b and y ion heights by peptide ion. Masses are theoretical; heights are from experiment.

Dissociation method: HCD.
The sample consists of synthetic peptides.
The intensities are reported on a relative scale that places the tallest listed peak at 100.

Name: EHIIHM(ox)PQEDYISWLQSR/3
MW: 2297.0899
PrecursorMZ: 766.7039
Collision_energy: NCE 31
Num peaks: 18
175.119 5 y1
262.151 4 y2
267.109 29 b2
380.193 18 b3
389.189 5 b6++
390.210 12 y3
503.294 24 y4
566.266 4 b9++
623.780 41 b10++
630.336 6 b5
689.373 29 y5
705.311 4 b11++
776.405 100 y6
889.489 32 y7
1052.552 21 y8
1167.579 21 y9
1296.622 12 y10
1521.733 7 y12

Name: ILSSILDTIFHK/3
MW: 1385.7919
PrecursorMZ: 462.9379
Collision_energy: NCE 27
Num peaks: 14
147.113 15 y1
227.175 51 b2
284.172 13 y2
401.239 17 b4
431.240 17 y3
493.787 23 y8++
537.303 30 y9++
544.324 11 y4
580.819 100 y10++
637.361 38 y11++
645.372 22 y5
760.399 66 y6
873.483 80 y7
1073.599 14 y9

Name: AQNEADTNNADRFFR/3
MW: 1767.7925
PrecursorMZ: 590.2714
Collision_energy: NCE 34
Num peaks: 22
175.119 17 y1
200.103 32 b2
313.182 13 y4++
314.146 4 b3
322.187 4 y2
370.696 1 y5++
406.214 2 y6++
443.188 1 b4
463.236 3 y7++
469.256 10 y3
520.257 6 y8++
570.781 78 y9++
625.357 13 y4
628.294 31 y10++
663.813 53 y11++
728.334 24 y12++
740.384 1 y5
785.356 100 y13++
811.421 1 y6
849.385 1 y14++
925.464 1 y7
1039.507 1 y8

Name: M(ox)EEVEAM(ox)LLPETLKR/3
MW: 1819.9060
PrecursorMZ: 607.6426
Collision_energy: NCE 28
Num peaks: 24
175.119 4 y1
277.085 6 b2
303.214 1 y2
372.224 27 y6++
406.128 6 b3
416.298 1 y3
428.766 4 y7++
505.196 3 b4
517.346 4 y4
558.826 4 y9++
594.344 5 y10++
634.239 2 b5
646.388 3 y5
658.866 10 y11++
705.276 8 b6
708.400 9 y12++
743.441 100 y6
772.921 13 y13++
837.443 4 y14++
852.311 25 b7
856.525 7 y7
965.395 14 b8
969.609 4 y8
1078.479 1 b9

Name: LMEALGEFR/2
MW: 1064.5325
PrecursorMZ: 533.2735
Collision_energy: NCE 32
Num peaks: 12
175.119 6 y1
245.132 24 b2
311.171 2 y5++
322.187 18 y2
374.174 8 b3
445.212 5 b4
451.230 3 y3
508.251 40 y4
621.336 24 y5
692.373 45 y6
821.415 100 y7
952.456 20 y8

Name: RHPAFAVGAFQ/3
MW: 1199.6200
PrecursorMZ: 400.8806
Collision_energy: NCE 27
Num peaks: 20
147.076 90 y1
196.114 1 b3++
231.632 7 b4++
294.145 16 y2
305.166 40 b5++
340.685 75 b6++
365.182 1 y3
390.219 24 b7++
391.220 2 b3
418.730 100 b8++
422.203 1 y4
454.248 12 b9++
462.257 9 b4
527.783 1 b10++
592.309 1 y6
609.326 12 b5
680.363 35 b6
779.431 3 b7
836.453 26 b8
907.490 29 b9

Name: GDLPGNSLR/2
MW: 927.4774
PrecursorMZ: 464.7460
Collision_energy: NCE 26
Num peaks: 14
173.056 2 b2
175.119 2 y1
245.143 1 y4++
286.140 5 b3
288.203 1 y2
322.180 100 y6++
375.235 2 y3
378.722 9 y7++
383.193 1 b4
440.214 1 b5
489.278 3 y4
546.299 18 y5
643.352 85 y6
756.436 1 y7

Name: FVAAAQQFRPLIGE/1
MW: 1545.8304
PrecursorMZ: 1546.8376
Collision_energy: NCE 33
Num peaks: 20
247.144 11 b2
318.181 26 b3
389.218 28 b4
460.255 32 b5
528.303 46 y5
588.314 30 b6
684.404 17 y6
716.373 28 b7
831.472 18 y7
863.441 18 b8
959.531 18 y8
1019.542 100 b9
1087.589 11 y9
1158.627 9 y10
1229.664 18 y11
1229.679 18 b11
1300.701 5 y12
1342.763 10 b12
1399.769 21 y13
1399.784 21 b13

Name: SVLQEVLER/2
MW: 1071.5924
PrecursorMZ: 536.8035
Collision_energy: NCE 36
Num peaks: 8
175.119 50 y1
187.108 54 b2
304.162 15 y2
417.246 16 y3
516.314 31 y4
645.357 100 y5
773.415 35 y6
886.499 53 y7

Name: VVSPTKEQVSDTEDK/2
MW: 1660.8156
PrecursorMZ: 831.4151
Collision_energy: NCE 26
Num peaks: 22
147.113 8 y1
199.144 13 b2
262.140 14 y2
286.176 7 b3
391.182 3 y3
484.277 4 b5
492.230 12 y4
607.257 4 y5
688.831 59 y12++
694.289 12 y6
732.347 100 y13++
741.414 4 b7
781.881 9 y14++
793.357 5 y7
921.416 8 y8
968.541 6 b9
1050.459 12 y9
1170.600 11 b11
1376.654 15 y12
1400.690 6 b13
1463.686 10 y13
1515.717 8 b14

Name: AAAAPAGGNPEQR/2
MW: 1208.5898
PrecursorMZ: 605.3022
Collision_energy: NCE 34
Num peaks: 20
143.081 19 b2
175.119 4 y1
214.119 62 b3
285.156 9 b4
303.178 4 y2
382.208 2 b5
414.702 1 y8++
432.220 1 y3
453.246 1 b6
463.228 49 y9++
498.746 5 y10++
529.273 16 y4
643.316 3 y5
700.337 7 y6
757.359 32 y7
828.396 24 y8
907.427 2 b11
925.449 100 y9
996.486 4 y10
1067.523 3 y11